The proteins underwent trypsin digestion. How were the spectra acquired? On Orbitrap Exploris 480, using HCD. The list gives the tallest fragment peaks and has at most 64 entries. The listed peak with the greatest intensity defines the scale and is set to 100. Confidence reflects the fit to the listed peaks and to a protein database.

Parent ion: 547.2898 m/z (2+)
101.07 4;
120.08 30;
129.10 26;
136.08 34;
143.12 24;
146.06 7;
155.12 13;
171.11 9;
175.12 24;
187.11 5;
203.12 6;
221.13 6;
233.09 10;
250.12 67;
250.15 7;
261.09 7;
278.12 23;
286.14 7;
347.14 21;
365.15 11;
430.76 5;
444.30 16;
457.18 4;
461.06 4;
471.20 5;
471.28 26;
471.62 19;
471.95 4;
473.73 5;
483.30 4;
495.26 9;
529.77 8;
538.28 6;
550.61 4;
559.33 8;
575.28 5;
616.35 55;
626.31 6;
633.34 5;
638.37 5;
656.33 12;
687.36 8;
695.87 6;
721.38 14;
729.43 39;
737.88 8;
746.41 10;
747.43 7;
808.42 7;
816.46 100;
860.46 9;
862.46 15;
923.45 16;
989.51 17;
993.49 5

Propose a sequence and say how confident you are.
NYSIGDVVAR
Conf.: firm, 99%

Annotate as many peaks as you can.
136.08 imm Y; 143.12 internal IG-28; 171.11 internal IG; 175.12 y1; 250.12 a2; 261.09 b2-17; 278.12 b2; 286.14 internal IGD; 347.14 b3-18; 365.15 b3; 444.30 y4; 538.28 parent-18^2+; 559.33 y5; 616.35 y6; 729.43 y7; 816.46 y8

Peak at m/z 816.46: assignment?
The ion at m/z 816.46 is y8, corresponding to the last 8 residues (SIGDVVAR), charge 1+.

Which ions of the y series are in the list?
y1, y4, y5, y6, y7 and y8.

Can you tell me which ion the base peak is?
m/z 816.46, ion y8, the last 8 residues (SIGDVVAR), charge 1+.

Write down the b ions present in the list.
b2 and b3.